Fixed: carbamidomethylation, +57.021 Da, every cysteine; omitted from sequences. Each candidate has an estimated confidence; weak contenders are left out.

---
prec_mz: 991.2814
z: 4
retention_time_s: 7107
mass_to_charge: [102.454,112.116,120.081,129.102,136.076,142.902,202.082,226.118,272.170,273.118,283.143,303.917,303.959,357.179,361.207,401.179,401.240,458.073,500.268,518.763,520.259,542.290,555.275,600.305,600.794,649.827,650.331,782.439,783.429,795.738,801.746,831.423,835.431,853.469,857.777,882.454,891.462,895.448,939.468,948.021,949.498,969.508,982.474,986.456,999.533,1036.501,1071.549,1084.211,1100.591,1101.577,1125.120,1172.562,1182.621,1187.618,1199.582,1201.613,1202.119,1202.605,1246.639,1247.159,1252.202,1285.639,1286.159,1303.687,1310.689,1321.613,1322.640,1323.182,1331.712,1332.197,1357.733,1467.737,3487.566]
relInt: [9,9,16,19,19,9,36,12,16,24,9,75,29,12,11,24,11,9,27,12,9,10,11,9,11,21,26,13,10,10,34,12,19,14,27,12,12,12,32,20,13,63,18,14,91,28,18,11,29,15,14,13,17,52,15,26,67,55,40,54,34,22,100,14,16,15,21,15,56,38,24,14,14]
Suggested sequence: no reliable match
Measured neutral mass: 3961.096 Da

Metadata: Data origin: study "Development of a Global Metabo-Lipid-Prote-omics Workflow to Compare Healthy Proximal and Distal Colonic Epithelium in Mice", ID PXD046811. The sample derives from Mus musculus. Digest: trypsin. Spectra were acquired by HCD fragmentation; the instrument was Q Exactive HF-X.